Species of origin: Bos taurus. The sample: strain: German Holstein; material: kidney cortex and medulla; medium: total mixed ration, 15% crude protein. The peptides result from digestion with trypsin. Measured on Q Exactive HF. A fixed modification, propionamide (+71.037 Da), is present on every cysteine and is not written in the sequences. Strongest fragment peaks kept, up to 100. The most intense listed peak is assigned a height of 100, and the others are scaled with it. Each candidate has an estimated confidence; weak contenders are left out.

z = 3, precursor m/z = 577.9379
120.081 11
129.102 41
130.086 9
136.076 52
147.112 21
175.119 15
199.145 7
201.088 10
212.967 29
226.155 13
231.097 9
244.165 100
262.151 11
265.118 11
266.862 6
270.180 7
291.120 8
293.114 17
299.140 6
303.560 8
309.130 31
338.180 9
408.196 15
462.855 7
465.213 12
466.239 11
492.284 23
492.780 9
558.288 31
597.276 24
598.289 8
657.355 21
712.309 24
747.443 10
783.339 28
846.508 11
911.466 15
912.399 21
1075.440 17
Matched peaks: 136.076 is Imm-Y | 175.119 is y1+ | 299.140 is y4++ | 338.180 is y2+ | 466.239 is y3+ | 558.288 is b5+ | 597.276 is y4+ | 657.355 is b6+ | 712.309 is y5+ | 783.339 is y6+ | 912.399 is y7+ | 1075.440 is y8+
Match: SKENVVYEADMQYR
Posterior probability: 99%
PTMs: none; Elemental formula: C74H114N20O26S; Theoretical neutral mass: 1730.7934 Da; Error: -0.9 ppm; Source protein: Integrin alpha-1 (ITGA1, F1MMN6); Location: 709-722; Protein's organism: Bos taurus; Order taken from the database: S1-V5